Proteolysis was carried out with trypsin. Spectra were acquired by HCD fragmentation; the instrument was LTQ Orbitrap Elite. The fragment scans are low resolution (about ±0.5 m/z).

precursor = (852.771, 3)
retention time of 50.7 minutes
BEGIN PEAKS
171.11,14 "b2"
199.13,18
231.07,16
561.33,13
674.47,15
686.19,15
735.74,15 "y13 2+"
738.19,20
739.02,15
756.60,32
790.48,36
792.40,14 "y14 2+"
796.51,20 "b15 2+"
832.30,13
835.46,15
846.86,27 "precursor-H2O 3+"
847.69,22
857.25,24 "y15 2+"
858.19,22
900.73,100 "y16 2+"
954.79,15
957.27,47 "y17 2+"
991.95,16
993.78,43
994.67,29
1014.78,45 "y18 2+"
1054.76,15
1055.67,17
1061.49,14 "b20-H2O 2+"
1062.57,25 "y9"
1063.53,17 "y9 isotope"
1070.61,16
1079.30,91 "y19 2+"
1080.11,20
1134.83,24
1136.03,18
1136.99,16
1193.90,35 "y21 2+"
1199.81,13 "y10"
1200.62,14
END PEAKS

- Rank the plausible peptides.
  GLTQEDLSEITGLHPSYIGQIER, probability 0.99

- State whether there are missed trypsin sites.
  Zero missed sites.

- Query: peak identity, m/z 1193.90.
  The peak at m/z 1193.90 is y21 2+: the last 21 residues (TQEDLSEITGLHPSYIGQIER), charge 2+.

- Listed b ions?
  b2 and b15.